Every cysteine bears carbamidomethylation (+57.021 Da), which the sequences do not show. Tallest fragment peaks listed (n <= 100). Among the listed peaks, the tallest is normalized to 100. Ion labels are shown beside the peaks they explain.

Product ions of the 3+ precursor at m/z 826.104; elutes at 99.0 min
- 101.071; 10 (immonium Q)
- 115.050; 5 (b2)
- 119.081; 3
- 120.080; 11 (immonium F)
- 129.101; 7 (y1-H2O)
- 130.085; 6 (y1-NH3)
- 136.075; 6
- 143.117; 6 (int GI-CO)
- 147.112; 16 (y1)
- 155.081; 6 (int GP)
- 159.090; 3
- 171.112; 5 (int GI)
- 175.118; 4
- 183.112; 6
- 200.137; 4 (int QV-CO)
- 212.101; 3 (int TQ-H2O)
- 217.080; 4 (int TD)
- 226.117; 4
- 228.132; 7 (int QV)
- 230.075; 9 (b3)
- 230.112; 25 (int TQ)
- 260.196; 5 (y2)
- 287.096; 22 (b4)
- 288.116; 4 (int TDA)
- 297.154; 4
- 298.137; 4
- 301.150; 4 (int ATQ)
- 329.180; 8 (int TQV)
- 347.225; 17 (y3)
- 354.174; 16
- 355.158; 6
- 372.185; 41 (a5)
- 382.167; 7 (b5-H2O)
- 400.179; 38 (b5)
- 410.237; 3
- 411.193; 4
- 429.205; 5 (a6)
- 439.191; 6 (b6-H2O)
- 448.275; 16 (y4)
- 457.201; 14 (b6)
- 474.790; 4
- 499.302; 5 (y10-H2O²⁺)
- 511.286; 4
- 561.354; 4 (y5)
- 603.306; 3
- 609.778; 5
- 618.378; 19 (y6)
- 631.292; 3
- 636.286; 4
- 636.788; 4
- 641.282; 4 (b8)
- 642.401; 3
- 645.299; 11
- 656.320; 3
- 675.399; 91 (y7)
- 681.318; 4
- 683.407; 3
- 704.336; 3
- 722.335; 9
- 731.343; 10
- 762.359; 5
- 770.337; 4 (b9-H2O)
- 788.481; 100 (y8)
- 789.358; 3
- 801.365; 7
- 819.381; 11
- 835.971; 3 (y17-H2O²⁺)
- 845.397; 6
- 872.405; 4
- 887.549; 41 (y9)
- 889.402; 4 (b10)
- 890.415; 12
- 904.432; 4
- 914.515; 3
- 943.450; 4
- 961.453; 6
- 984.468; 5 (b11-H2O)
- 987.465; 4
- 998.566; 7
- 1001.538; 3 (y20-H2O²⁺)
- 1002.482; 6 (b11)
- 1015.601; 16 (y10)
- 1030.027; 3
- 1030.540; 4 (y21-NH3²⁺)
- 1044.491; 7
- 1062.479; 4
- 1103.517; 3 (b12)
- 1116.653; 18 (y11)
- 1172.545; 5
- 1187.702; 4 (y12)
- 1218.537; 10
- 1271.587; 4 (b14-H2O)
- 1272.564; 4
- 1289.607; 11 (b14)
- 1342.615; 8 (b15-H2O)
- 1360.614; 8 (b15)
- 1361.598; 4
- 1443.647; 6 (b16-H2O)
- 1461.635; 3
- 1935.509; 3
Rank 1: GGDGIGPSFTLTDAATQVLGGLTSIK (99%)
Chemical formula: C108H178N28O38
Theoretical neutral mass: 2475.2857 Da
Explained intensity: 73%
Neutral mass: 2475.290 Da
Order not shown by the fragments: P7-S8, F9-T10, D13-A14

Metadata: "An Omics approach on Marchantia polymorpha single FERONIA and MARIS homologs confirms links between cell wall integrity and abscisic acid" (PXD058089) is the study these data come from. The sample material stems from Marchantia polymorpha. Sample conditions: run type: fraction series; material: thallus with rhizoids; pooled conditions: Tak-1, Tak-2, Mpfer-1, Mpmri-1; extract: strong cation exchange fractionation; fraction: SCX fraction 7. Digestion of the proteins employed trypsin. Which instrument and fragmentation? Q Exactive Plus and HCD.